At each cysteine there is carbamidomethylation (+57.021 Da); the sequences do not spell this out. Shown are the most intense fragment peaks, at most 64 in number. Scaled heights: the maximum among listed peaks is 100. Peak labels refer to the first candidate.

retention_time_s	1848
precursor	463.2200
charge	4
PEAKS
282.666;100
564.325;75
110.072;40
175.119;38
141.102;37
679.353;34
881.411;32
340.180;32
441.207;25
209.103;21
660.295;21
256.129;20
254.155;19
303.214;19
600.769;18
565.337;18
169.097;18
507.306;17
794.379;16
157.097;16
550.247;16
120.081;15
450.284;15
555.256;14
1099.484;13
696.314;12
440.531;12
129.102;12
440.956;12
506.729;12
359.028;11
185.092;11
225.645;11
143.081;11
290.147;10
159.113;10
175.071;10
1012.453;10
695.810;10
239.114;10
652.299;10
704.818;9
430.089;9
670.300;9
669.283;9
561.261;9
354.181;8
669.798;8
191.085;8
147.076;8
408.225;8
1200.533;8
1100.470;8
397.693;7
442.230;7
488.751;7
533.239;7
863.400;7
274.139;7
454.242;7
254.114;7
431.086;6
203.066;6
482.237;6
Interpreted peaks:
  110.07 H immonium
  120.08 F immonium
  141.10 a2
  147.08 int(SS-CO)
  157.10 int(PS-CO)
  169.10 b2
  175.07 int(SS)
  175.12 y1
  185.09 int(PS)
  203.07 int(SD)
  209.10 int(AH)
  225.65 y3^2+
  239.11 int(HT)
  254.16 y4^2+
  256.13 b3
  274.14 int(SSV)
  282.67 y5^2+
  303.21 y2
  340.18 y6^2+
  397.69 y7^2+
  441.21 y8^2+
  442.23 b5
  450.28 y3
  506.73 y9^2+
  507.31 y4
  550.25 y10^2+
  561.26 y16^3+
  564.33 y5
  600.77 y11^2+
  660.30 y12-H2O^2+
  679.35 y6
  695.81 y13-H2O^2+
  696.31 y13-H2O^2+ isotope
  704.82 y13^2+
  794.38 y7
  863.40 y8-H2O
  881.41 y8
  1012.45 y9
  1099.48 y10
  1200.53 y11
First choice: APSSVAHTSMSDN[Deamidated]GGFKR
Probability correct: 99%
Modifications: deamidation on N13 | Monoisotopic mass: 1848.8425 Da | Cleavages seen: 14 of 17 | Protein: U5 small nuclear ribonucleoprotein TSSC4 (TSSC4, Q9Y5U2) | Organism: Homo sapiens | Order taken from the database: A1-P2, S4-V5, A6-H7

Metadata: Organism: Homo sapiens. The sample was digested using trypsin. The technique used to fragment the peptides was HCD.